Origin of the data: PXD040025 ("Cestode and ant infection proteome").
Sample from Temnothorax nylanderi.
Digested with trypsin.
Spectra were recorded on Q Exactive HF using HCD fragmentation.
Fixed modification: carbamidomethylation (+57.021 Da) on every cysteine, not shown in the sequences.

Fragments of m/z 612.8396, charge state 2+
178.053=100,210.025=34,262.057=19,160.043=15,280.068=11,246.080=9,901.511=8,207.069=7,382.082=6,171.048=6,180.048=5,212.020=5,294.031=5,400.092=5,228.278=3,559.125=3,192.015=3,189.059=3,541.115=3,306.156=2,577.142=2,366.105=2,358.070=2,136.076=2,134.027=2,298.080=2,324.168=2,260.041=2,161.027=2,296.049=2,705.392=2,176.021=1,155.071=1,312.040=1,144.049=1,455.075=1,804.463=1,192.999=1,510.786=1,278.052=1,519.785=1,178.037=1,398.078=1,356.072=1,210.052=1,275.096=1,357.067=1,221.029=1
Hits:
  VSHPVSQTITR (prob. 75%)
Precursor neutral mass: 1223.665 Da
Identified fragments: 901.511 y8+, 306.156 b3-H2O+, 324.168 b3+, 705.392 y6+, 804.463 y7+, 510.786 y9-H2O++, 519.785 y9++